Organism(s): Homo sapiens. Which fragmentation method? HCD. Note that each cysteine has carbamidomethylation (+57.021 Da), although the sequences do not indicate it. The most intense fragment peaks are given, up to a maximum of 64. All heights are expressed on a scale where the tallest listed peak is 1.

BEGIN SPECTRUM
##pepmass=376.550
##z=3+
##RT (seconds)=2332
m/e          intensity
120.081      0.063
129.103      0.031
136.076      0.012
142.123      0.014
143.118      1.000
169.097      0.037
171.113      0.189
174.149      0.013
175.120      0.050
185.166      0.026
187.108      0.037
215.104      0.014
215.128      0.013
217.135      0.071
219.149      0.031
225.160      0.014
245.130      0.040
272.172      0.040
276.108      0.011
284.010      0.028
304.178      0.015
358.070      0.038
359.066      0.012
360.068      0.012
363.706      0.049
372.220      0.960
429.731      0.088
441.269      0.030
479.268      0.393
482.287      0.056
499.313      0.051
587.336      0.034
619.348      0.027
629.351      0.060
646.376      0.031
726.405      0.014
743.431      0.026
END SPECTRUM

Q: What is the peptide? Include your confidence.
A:
- GIVDPFARPR (99%)

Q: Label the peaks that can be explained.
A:
120.08 imm F
143.12 a(2)
171.11 b(2)
175.12 y(1)
187.11 int. VD-CO
215.10 int. VD
217.14 int. PF-CO
245.13 int. PF
272.17 y(2)
363.71 y(6)-NH3 2+
372.22 y(6) 2+
429.73 y(7) 2+
479.27 y(8) 2+
482.29 y(4)-NH3
499.31 y(4)
629.35 y(5)-NH3
646.38 y(5)
726.41 y(6)-NH3
743.43 y(6)

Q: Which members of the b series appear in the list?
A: b2.

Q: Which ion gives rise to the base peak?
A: Identity of m/z 143.118: a(2) - the first 2 residues (GI), charge 1+, minus CO.

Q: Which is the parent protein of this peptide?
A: CNK3/IPCEF1 fusion protein (CNK3/IPCEF1, G9CGD6), residues 442 to 451 (shared; other genes: 1).

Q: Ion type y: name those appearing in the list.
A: y1, y2, y4, y5, y6, y7 and y8.